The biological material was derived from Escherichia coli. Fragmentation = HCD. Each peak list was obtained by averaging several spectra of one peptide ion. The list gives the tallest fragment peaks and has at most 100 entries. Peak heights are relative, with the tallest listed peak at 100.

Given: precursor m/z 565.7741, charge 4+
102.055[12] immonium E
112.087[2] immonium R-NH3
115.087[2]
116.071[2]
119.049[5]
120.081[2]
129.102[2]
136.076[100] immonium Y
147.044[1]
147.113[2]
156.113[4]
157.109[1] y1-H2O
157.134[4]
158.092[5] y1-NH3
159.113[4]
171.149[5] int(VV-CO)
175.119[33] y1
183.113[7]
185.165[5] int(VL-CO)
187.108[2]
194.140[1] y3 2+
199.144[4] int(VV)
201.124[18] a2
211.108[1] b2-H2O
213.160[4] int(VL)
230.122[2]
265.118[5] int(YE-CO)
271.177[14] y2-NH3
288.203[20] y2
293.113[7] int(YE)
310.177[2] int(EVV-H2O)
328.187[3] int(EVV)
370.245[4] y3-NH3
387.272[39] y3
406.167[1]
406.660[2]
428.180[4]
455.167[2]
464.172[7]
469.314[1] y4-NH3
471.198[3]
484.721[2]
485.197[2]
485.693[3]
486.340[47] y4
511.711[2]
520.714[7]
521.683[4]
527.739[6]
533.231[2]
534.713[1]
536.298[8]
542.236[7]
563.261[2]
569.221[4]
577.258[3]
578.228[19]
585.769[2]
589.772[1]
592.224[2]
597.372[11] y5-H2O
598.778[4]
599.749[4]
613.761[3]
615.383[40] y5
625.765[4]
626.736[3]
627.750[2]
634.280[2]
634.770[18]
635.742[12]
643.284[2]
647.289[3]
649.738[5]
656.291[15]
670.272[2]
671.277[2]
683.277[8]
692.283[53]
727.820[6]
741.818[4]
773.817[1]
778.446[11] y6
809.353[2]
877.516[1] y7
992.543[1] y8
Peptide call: LDLDTASSQLADDVYEVVLR with a potassium ion in place of a proton (+37.956 Da); the site is not settled [0.90]
Source protein: Protein-export protein SecB (secB, P0AG86)
Species: Escherichia coli